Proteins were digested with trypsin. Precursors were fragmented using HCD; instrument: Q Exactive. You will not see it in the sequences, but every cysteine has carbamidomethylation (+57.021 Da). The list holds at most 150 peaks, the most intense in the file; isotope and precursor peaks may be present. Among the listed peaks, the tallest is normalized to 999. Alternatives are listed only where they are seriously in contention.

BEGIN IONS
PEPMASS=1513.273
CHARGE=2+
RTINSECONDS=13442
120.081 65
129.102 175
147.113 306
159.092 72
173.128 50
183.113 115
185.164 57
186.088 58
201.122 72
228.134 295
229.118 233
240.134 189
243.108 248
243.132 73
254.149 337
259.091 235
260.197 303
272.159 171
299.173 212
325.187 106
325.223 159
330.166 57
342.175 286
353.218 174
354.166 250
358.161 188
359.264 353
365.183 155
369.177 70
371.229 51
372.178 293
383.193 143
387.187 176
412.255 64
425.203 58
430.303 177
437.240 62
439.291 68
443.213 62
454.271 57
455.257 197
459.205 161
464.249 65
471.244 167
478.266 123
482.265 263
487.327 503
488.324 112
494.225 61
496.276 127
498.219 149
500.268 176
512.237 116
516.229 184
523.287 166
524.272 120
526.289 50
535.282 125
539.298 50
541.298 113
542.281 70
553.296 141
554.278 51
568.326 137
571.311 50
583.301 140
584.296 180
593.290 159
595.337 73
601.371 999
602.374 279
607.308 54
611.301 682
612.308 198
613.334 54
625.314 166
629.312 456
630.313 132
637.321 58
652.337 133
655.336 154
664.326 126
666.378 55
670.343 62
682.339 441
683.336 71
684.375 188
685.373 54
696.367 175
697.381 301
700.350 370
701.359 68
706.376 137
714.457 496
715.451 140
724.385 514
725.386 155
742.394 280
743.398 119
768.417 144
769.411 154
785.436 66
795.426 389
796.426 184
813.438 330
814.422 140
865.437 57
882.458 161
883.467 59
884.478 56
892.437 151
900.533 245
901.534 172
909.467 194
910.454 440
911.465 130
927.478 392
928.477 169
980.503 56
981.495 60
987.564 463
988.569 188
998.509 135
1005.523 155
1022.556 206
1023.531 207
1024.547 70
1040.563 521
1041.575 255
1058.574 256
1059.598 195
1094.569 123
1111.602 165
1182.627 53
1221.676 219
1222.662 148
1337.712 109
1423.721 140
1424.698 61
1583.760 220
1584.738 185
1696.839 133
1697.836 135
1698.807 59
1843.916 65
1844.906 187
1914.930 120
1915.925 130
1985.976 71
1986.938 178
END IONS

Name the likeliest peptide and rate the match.
LGTVEELANLAAFLCSDYASWINGAVIK
Match probability: 99%

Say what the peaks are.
{"601.371": "y6", "611.301": "b6-H2O", "1040.563": "b10", "724.385": "b7-H2O", "487.327": "y5", "714.457": "y7", "987.564": "y9", "629.312": "b6", "910.454": "b9-NH3", "927.478": "b9", "795.426": "b8-H2O", "359.264": "y3", "254.149": "b3-H2O", "813.438": "b8", "147.113": "y1", "260.197": "y2", "228.134": "internal-NL", "372.178": "internal-EEL", "342.175": "internal-NGAV", "742.394": "b7", "602.374": "y6 13C", "482.265": "b5-H2O", "1041.575": "b10 13C", "354.166": "internal-EEL-H2O", "243.108": "internal-NGA", "900.533": "y8", "259.091": "internal-EE", "229.118": "internal-VE", "1583.760": "y14", "1221.676": "y11", "299.173": "internal-LAN", "1023.531": "b10-NH3", "1022.556": "b10-H2O", "612.308": "b6-H2O 13C", "909.467": "b9-H2O", "988.569": "y9 13C", "358.161": "internal-VEE", "796.426": "b8-H2O 13C", "430.303": "y4", "500.268": "b5", "387.187": "internal-GTVE", "129.102": "y1-H2O", "353.218": "b4-H2O", "901.534": "y8 13C", "272.159": "b3", "928.477": "b9 13C", "471.244": "internal-VEEL", "1111.602": "b11", "725.386": "b7-H2O 13C", "1423.721": "y13", "1697.836": "y15 13C", "1696.839": "y15", "630.313": "b6 13C", "911.465": "b9-NH3 13C", "1915.925": "y17 13C", "1094.569": "b11-NH3", "1914.930": "y17", "743.398": "b7 13C", "183.113": "internal-TV-H2O", "243.132": "internal-EL", "201.122": "internal-TV", "159.092": "imm(W)", "1985.976": "y18", "785.436": "a8", "1843.916": "y16", "120.081": "imm(F)", "412.255": "internal-LANL", "443.213": "internal-EELA", "186.088": "internal-AN", "330.166": "internal-TVE", "1182.627": "b12", "371.229": "b4", "173.128": "internal-TV-CO"}

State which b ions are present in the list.
b3, b4, b5, b6, b7, b8, b9, b10, b11 and b12.